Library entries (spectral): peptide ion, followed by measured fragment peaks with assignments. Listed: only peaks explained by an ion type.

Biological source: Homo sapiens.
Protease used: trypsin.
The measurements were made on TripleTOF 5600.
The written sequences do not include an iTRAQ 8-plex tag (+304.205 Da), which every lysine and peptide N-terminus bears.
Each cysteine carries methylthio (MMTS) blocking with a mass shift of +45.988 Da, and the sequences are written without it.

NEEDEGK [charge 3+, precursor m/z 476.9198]
102.0565 (37.79) = E immonium
305.2108 (25.37) = tag ion
419.2492 (100.00) = b1
451.3192 (52.29) = y1
508.3330 (61.67) = y2
520.3055 (26.32) = a2
548.2983 (73.54) = b2
637.3845 (20.78) = y3
649.3469 (12.77) = a3
677.3467 (15.75) = b3
Confidence in the match: almost certain

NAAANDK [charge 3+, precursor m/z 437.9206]
186.0855 (5.00) = int. AN
230.0781 (5.00) = int. ND
305.2132 (16.89) = tag ion
391.2574 (6.15) = a1
419.2583 (93.90) = b1
451.3162 (32.13) = y1
462.2916 (19.19) = a2
490.2881 (100.00) = b2
533.3278 (7.75) = a3
561.3266 (37.01) = b3
566.3386 (13.33) = y2
632.3686 (14.20) = b4
680.3907 (13.32) = y3
Confidence in the match: almost certain